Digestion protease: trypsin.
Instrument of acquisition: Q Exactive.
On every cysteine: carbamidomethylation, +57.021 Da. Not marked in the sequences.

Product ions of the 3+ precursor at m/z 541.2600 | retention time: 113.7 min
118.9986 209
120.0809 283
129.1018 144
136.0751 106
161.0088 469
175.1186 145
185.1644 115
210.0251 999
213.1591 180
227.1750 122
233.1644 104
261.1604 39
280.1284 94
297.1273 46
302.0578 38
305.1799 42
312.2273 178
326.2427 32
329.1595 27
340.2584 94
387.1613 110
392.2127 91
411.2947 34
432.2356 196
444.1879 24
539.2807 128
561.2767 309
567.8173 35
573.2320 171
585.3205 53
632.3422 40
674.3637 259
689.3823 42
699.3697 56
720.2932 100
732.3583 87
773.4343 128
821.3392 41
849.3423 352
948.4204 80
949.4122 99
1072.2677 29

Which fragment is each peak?
175.1186 is y1 +R, 432.2356 is y3 +AW, 561.2767 is y4 +E, 674.3637 is y5 +I, 773.4343 is y6 +V, 387.1613 is b3 +RDN(deam), 444.1879 is b4 +G, 573.2320 is b5 +E, 720.2932 is b6 +F, 849.3423 is b7 +E, 948.4204 is b8 +V, 821.3392 is a7, 120.0809 is Imm-F

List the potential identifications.
RDN(deam)GEFEVIEAWR
Est. probability: 98%

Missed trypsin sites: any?
1 (after R1).

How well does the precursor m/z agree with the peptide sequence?
That is an error of +3.0 ppm, since the calculated m/z is 541.2584.